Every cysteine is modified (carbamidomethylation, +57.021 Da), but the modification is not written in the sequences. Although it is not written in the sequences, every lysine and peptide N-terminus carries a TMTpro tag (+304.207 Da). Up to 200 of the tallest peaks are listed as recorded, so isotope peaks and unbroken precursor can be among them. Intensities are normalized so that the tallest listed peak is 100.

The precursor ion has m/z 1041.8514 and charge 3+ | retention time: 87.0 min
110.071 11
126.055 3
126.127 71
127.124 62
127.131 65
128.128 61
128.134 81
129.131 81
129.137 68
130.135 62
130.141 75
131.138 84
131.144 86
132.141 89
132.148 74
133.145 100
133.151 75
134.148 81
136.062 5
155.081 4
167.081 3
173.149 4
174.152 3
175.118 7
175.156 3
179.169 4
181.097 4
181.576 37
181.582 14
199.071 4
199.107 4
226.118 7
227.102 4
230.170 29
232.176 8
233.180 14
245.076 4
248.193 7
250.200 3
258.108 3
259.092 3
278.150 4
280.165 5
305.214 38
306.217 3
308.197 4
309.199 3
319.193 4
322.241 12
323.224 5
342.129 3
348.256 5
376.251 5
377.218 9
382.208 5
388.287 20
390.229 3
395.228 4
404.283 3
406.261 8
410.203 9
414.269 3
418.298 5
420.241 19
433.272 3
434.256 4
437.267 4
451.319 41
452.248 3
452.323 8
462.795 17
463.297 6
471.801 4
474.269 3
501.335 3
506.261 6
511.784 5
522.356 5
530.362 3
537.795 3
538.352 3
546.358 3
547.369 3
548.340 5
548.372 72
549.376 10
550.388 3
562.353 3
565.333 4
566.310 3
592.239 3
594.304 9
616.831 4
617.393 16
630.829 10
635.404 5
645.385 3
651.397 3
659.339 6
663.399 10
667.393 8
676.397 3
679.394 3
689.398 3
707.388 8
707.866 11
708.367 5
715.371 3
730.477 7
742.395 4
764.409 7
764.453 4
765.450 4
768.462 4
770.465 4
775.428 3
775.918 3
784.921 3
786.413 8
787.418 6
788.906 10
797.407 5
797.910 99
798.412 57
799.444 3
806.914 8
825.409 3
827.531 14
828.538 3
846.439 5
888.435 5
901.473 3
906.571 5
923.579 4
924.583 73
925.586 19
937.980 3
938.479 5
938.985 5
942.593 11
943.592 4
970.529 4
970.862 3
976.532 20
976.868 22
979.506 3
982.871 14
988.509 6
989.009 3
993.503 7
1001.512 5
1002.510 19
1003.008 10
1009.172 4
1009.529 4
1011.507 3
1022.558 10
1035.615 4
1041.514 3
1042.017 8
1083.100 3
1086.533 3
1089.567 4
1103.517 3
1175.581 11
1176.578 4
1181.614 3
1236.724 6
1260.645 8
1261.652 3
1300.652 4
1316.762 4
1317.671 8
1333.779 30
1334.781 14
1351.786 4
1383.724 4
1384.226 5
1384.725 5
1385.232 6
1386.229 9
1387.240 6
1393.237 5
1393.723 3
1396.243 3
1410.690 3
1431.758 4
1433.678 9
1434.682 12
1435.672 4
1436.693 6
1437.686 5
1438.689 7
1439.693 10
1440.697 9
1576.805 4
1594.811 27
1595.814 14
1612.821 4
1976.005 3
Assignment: DSSLGPGRGEGPPT(+79.97)PPSQPPLS(+79.97)PK
Probability: 99%
Mods: phosphorylation on T14 and phosphorylation on S22 | Formula: C118[13C]14H215N31[15N]4O47P2 | Calculated mass: 3122.5336 Da | Organism: Mus musculus
Identified fragments: 133.145 (reporter), 797.910 (b14-H3PO4^2+), 132.141 (reporter), 131.144 (reporter), 131.138 (reporter), 134.148 (reporter), 129.131 (reporter), 128.134 (reporter), 130.141 (reporter), 133.151 (reporter), 132.148 (reporter), 924.583 (y6-H3PO4), 548.372 (y2), 126.127 (reporter), 129.137 (reporter), 127.131 (reporter), 127.124 (reporter), 130.135 (reporter), 128.128 (reporter), 798.412 (b14-H3PO4^2+ isotope), 451.319 (y1), 305.214 (cleaved tag), 1333.779 (y10-H3PO4), 1594.811 (b14-H3PO4), 925.586 (y6-H3PO4 isotope), 420.241 (b1), 1002.510 (b18-H3PO4^2+), 462.795 (y6-H3PO4^2+), 617.393 (y3-H3PO4), 827.531 (y5-H3PO4), 1334.781 (y10-H3PO4 isotope), 1595.814 (b14-H3PO4 isotope), 707.866 (b12^2+), 630.829 (b10^2+), 549.376 (y2 isotope), 1022.558 (y6), 1003.008 (b18-H3PO4^2+ isotope), 410.203 (int. PPSQ), 594.304 (b3), 1260.645 (b10), 707.388 (b4), 1317.671 (b11), 667.393 (y10-H3PO4^2+), 452.323 (y1 isotope), 764.409 (b5), 226.118 (int. QP), 730.477 (y4-H3PO4), 463.297 (y6-H3PO4^2+ isotope), 659.339 (b11^2+), 1236.724 (y9-H3PO4), 846.439 (b15-H3PO4^2+), 938.479 (b17-H3PO4^2+), 708.367 (b12^2+ isotope), 938.985 (b17-H3PO4^2+ isotope), 511.784 (y6^2+), 308.197 (int. PPL), 1300.652 (b11-NH3), 155.081 (int. GP), 1431.758 (y10), 530.362 (y2-H2O), 414.269 (y5-H3PO4^2+), 566.310 (b9^2+), 306.217 (cleaved tag isotope), 537.795 (b8^2+), 1261.652 (b10 isotope), 828.538 (y5-H3PO4 isotope), 679.394 (a4), 715.371 (y3)

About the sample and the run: The sample under study is from Mus musculus. Sample conditions: material: bone marrow-derived macrophages. Protease for the digest: trypsin. Acquisition: HCD on Orbitrap Eclipse.